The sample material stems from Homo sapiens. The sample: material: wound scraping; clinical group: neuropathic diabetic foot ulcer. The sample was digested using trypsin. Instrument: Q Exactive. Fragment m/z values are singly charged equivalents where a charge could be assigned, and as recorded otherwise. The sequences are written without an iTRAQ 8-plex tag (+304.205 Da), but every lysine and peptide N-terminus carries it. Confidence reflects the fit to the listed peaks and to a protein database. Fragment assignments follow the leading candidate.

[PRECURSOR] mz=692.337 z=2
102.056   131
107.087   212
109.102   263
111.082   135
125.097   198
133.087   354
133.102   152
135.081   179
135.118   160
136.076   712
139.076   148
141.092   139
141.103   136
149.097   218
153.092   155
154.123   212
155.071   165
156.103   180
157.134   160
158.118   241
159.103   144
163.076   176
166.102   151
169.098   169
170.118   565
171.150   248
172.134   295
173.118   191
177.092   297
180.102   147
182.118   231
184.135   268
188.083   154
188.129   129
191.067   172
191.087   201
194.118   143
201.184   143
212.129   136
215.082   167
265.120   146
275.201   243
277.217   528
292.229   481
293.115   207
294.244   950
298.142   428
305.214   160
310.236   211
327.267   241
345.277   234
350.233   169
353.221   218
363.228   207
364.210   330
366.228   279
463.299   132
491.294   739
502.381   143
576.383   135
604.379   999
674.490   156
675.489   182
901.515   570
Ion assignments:
* 191.067 = y2
* 491.294 = b1
* 604.379 = b2
* 901.515 = b5
* 463.299 = a1
* 576.383 = a2
* 298.142 = int PAE
* 102.056 = imm(E)
* 136.076 = imm(Y)
* 305.214 = tag ion
Top candidate: WLPAEYEDG
Match probability: 0.95
Alternative assignments: none close
Molecular formula: C57[13C]7H90N13[15N]O20 | Explained intensity: 25% | Cleavages seen: 4 of 8 | Observed mass: 1382.659 Da | Order not shown by the fragments: P3-E5, Y6-E7, D8-G9